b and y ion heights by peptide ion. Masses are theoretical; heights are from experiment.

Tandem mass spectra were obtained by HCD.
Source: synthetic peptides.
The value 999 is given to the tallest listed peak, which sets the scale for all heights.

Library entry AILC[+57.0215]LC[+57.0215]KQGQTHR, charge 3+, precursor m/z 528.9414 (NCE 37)
175.119 999 y1
185.128 579 b2
312.178 130 y2
413.226 240 y3
427.733 150 y7^2
507.749 330 y8^2
564.291 410 y9^2
598.306 519 y5
644.306 689 y10^2
700.848 480 y11^2
726.364 669 y6
757.390 90 y12^2
854.459 509 y7
1014.490 420 y8
1127.574 250 y9

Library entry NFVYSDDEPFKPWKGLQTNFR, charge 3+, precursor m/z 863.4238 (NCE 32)
175.119 70 y1
262.119 689 b2
322.187 20 y2
361.187 559 b3
436.230 30 y3
482.272 30 y8^2
524.250 10 b4
537.278 60 y4
575.312 20 y9^2
623.838 90 y10^2
665.337 70 y5
687.886 100 y11^2
761.420 20 y12^2
778.421 50 y6
809.946 360 y13^2
835.442 340 y7
874.468 180 y14^2
931.981 140 y15^2
963.537 110 y8
989.495 120 y16^2
1033.010 350 y17^2
1114.542 619 y18^2
1149.616 50 y9
1164.076 270 y19^2
1246.669 999 y10
1374.764 60 y11
1521.833 30 y12
1618.885 70 y13

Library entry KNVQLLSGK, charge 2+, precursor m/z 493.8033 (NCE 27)
147.113 373 y1
204.134 173 y2
243.145 53 b2
291.166 266 y3
342.214 53 b3
404.250 107 y4
429.756 53 y8^2
517.334 213 y5
583.356 67 b5
645.393 226 y6
696.440 200 b6
744.461 559 y7
783.472 107 b7
840.494 173 b8
858.504 999 y8

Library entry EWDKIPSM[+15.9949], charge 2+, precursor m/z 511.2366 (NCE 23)
166.053 539 y1
253.085 130 y2
316.129 30 b2
350.138 999 y3
446.715 30 y7^2
463.222 170 y4
559.251 20 b4
591.317 110 y5
672.335 60 b5
706.344 390 y6
892.423 10 y7

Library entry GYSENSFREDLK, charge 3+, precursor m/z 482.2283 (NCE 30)
147.113 200 y1
221.092 130 b2
260.197 529 y2
308.124 10 b3
375.224 20 y3
447.738 20 y7^2
504.759 140 y8^2
569.280 100 y9^2
612.796 999 y10^2
660.367 20 y5
807.436 30 y6
894.468 60 y7
1008.511 80 y8

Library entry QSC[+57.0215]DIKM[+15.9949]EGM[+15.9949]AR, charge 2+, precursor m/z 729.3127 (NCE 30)
175.119 195 y1
216.098 146 b2
246.156 122 y2
376.129 146 b3
450.213 463 y4
484.239 828 y8^2
491.155 585 b4
541.752 146 y9^2
579.255 366 y5
604.240 219 b5
621.767 536 y10^2
726.291 609 y6
854.386 999 y7
967.470 463 y8

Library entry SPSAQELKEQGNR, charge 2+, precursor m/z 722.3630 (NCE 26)
175.119 60 y1
185.092 80 b2
272.124 70 b3
343.161 70 b4
346.183 100 y3
471.220 130 b5
474.242 190 y4
551.286 80 y9^2
586.805 190 y10^2
600.262 180 b6
603.284 280 y5
630.321 410 y11^2
678.847 250 y12^2
713.346 999 b7
731.379 280 y6
841.441 70 b8
844.464 270 y7
970.484 130 b9
973.506 260 y8
1098.543 70 b10
1101.565 200 y9
1172.602 60 y10
1259.634 100 y11
1269.607 50 b12

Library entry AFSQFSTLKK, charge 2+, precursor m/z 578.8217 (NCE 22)
147.113 200 y1
219.113 480 b2
275.208 90 y2
306.145 120 b3
388.292 30 y3
426.253 40 y7^2
434.203 50 b4
469.769 999 y8^2
489.340 60 y4
543.303 370 y9^2
576.372 220 y5
581.272 60 b5
668.304 20 b6
723.440 260 y6
769.352 10 b7
851.499 140 y7
882.436 50 b8
938.531 619 y8
1010.531 30 b9

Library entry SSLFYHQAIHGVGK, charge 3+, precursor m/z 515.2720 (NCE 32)
147.113 100 y1
175.071 410 b2
204.134 390 y2
249.145 100 y5^2
288.155 110 b3
303.203 80 y3
360.224 440 y4
405.235 40 y8^2
435.224 40 b4
473.764 999 y9^2
497.283 360 y5
555.296 609 y10^2
610.367 130 y6
621.307 50 b11^2
628.830 799 y11^2
681.404 330 y7
685.372 559 y12^2
699.352 20 b13^2
728.888 170 y13^2
735.346 10 b6
809.463 350 y8
863.405 30 b7
934.442 50 b8
946.522 250 y9
1047.526 30 b9
1109.585 60 y10
1256.653 20 y11

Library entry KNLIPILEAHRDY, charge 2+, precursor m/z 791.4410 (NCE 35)
182.081 10 y1
243.145 90 b2
356.229 200 b3
453.209 20 y3
469.313 130 b4
557.288 20 y9^2
590.268 30 y4
661.305 90 y5
790.348 40 y6
903.432 60 y7
1016.516 30 y8
1113.569 999 y9
1226.653 60 y10
1339.737 30 y11
1453.780 20 y12

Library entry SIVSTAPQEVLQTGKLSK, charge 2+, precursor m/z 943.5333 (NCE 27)
147.113 70 y1
201.123 180 b2
234.145 80 y2
300.192 140 b3
347.229 90 y3
387.224 40 b4
559.309 90 b6
633.393 80 y6
664.383 300 y12^2
699.901 50 y13^2
750.425 40 y14^2
761.452 50 y7
784.420 30 b8
793.941 240 y15^2
843.475 200 y16^2
874.536 110 y8
973.604 50 y9
1102.647 60 y10
1327.758 999 y12
1398.795 120 y13
1499.843 70 y14
1586.875 70 y15
1652.922 40 b16